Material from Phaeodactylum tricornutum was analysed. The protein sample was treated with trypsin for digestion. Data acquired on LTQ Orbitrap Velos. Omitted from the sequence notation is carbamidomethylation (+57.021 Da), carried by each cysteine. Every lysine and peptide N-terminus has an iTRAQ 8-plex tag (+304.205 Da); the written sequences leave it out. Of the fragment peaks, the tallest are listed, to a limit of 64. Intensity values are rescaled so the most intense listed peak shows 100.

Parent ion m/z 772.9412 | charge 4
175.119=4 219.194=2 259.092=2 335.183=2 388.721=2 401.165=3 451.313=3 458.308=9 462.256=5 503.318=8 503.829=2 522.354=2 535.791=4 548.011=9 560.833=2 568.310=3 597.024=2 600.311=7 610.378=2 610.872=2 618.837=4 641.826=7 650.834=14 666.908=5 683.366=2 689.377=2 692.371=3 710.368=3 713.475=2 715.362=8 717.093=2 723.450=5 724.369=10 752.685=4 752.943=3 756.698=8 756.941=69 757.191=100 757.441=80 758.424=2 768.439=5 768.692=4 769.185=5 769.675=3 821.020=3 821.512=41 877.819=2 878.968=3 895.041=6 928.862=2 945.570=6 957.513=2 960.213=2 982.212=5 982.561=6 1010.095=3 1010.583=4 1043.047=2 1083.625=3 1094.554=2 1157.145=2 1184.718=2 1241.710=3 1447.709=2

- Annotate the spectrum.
  175.119 → y1
388.721 → b4^2+
458.308 → y4
462.256 → b5^2+
503.318 → y6^2+
535.791 → b6^2+
548.011 → y12^3+
560.833 → y7^2+
600.311 → b7^2+
641.826 → b8-H2O^2+
650.834 → b8^2+
666.908 → y9^2+
715.362 → b9-H2O^2+
723.450 → y10^2+
724.369 → b9^2+
756.941 → p-CH4SO^4+
757.191 → p-CH4SO^4+ 13C
757.441 → p-CH4SO^4+ 13C2
758.424 → b4-H2O
768.439 → p-H2O^4+
768.692 → p-NH3^4+
821.512 → y12^2+
877.819 → b17^3+
878.968 → b12^2+
895.041 → y13^2+
945.570 → y14^2+
1010.095 → y15^2+
1083.625 → y16^2+
1157.145 → y17^2+

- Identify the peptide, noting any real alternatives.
  RM[Oxidation]PAFFETFPVILVDKDGIIR
How sure: high